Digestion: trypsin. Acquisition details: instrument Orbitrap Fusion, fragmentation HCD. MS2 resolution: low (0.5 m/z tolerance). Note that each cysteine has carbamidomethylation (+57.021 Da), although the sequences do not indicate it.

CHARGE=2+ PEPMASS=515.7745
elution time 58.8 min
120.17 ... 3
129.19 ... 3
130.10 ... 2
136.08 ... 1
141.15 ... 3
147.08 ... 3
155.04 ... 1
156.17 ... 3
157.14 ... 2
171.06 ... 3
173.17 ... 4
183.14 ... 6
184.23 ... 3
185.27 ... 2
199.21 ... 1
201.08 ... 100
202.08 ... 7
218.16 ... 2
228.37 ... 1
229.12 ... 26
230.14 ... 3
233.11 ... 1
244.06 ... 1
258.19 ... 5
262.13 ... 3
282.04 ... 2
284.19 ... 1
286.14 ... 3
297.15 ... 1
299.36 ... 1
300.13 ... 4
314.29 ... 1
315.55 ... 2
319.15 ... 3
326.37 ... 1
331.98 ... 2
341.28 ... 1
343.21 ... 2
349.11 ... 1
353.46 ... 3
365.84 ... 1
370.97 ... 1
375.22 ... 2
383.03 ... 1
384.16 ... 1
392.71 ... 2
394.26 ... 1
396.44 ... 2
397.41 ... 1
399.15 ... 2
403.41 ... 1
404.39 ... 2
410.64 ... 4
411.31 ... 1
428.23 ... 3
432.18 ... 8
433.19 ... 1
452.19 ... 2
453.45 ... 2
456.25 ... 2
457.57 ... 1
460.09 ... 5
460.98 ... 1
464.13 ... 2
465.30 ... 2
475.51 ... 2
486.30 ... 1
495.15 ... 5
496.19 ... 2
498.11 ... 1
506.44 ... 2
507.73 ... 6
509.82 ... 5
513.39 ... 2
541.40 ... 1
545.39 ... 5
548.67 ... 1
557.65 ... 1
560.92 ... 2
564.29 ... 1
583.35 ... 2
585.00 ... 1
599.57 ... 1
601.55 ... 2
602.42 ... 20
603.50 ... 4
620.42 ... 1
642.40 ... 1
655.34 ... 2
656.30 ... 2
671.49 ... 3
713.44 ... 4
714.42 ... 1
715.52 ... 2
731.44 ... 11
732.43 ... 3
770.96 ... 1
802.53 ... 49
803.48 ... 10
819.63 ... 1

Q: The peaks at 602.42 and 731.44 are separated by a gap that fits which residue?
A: The peaks are 129.02 apart, matching glutamate (E) with residue mass 129.04.

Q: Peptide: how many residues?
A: It has 10 residues.

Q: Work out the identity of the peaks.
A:
* 129.19 = y1-H2O
* 147.08 = y1
* 201.08 = a2
* 229.12 = b2
* 262.13 = y2
* 300.13 = b3
* 432.18 = y4
* 433.19 = y4 isotope
* 545.39 = y5
* 602.42 = y6
* 603.50 = y6 isotope
* 713.44 = y7-H2O
* 731.44 = y7
* 732.43 = y7 isotope
* 802.53 = y8
* 803.48 = y8 isotope

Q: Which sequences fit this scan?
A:
1) DIAEGLGLDK, 0.99

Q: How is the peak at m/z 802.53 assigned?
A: The peak at m/z 802.53 comes from y8, that is, the last 8 residues (AEGLGLDK), charge 1+.

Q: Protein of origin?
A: Probable periplasmic serine endoprotease DegP-like (TK0001_1702, A0A2N9ALS7), residues 304 to 313; it is shared, with other genes numbering 1.

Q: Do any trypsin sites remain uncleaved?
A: None present.

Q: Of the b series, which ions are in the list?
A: b2 and b3.